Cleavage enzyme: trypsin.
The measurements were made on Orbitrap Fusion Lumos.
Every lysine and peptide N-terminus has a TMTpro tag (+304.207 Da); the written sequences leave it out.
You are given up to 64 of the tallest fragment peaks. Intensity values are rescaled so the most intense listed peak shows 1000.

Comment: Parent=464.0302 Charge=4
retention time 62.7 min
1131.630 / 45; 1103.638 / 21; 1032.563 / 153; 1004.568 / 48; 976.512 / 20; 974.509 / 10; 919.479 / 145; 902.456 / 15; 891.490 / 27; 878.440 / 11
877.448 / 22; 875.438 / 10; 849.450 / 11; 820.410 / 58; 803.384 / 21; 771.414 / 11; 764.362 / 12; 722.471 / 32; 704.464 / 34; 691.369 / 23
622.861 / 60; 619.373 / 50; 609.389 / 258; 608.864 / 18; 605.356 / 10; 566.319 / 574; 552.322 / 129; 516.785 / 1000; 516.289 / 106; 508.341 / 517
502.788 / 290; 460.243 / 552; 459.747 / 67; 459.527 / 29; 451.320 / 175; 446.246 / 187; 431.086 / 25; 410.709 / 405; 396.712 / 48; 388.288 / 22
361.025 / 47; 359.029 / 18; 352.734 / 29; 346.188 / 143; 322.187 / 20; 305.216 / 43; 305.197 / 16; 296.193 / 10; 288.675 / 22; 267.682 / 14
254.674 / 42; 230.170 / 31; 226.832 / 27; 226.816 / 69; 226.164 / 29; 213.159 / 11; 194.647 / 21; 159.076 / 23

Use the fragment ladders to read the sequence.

Precursor m/z = 464.0302, charge = 4+, neutral mass = 1852.092 Da.

The y series goes from the C-terminus, and its starting value is water plus a proton (19.018):
y1 451.320: +432.302 = K(+304.21)
y2 508.341: +57.021 = G
y3 609.389: +101.048 = T
y4 722.471: +113.082 = L/I
The gap from the last y ion to the whole peptide (MH+) is 1130.63, which corresponds to a stretch of undetermined residues

b series, reading in from the N-terminus, initial value a proton (1.007):
b ion 691.369: +690.362 = a stretch of undetermined residues
b ion 820.410: +129.041 = E
b ion 919.479: +99.069 = V
b ion 1032.563: +113.084 = L/I
b ion 1131.630: +99.067 = V

Result: {690.362}EVLVLTGK, incomplete where a mass is shown. Each L may be isoleucine.

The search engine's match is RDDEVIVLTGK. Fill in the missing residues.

690.362: (+304.21)-RDD, 690.362 by calculation
Whole peptide: calculated 1852.092 Da, measured 1852.092.

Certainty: near certain
Identified fragments: 516.785 b6^2, 566.319 b7^2, 460.243 b5^2, 508.341 y2, 410.709 b4^2, 609.389 y3, 451.320 y1, 1032.563 b6, 919.479 b5, 346.188 b3^2, 622.861 b8^2, 820.410 b4, 1004.568 a6, 1131.630 b7, 305.216 tag ion, 254.674 y2^2, 704.464 y4-H2O, 722.471 y4, 459.527 prec-H2O^4, 226.164 y1^2, 352.734 y4-H2O^2, 891.490 a5, 159.076 int(TG), 691.369 b3, 288.675 b2^2, 803.384 b4-NH3, 1103.638 a7, 305.197 y3^2, 902.456 b5-NH3, 213.159 int(VI), 296.193 y3-H2O^2